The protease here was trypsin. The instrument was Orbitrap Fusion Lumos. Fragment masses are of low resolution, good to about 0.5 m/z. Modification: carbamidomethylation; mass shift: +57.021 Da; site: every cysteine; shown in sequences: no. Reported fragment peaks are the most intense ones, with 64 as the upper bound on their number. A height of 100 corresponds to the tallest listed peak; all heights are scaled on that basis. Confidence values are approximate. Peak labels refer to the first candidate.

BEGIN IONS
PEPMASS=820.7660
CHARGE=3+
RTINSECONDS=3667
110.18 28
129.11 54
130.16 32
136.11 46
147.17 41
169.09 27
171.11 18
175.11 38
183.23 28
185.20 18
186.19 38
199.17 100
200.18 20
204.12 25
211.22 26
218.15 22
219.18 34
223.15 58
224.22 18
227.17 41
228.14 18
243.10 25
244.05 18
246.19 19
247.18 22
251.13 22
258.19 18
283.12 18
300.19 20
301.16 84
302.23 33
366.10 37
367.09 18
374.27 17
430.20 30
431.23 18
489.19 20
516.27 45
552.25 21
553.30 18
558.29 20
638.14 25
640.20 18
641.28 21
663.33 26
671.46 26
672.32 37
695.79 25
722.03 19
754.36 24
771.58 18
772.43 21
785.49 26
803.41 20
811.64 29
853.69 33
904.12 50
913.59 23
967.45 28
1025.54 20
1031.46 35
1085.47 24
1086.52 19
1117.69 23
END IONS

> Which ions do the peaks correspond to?
175.11 is y1, 246.19 is y2, 430.20 is y4, 558.29 is y5, 671.46 is y6, 785.49 is y7, 913.59 is y8, 1085.47 is y10, 672.32 is y12^2, 853.69 is y15^2, 904.12 is y16^2, 1117.69 is y20^2, 227.17 is b2, 199.17 is a2, 136.11 is imm Y, 1086.52 is y10 13C

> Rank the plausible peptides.
LIGQNQTYTVQEGDKNLQAIAR 0.99

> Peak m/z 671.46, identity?
At m/z 671.46: y6, corresponding to the last 6 residues (LQAIAR), charge 1+.

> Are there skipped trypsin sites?
The count is 1, after K15.

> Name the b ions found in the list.
b2.

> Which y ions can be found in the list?
y1, y2, y4, y5, y6, y7, y8, y10, y12, y15, y16 and y20.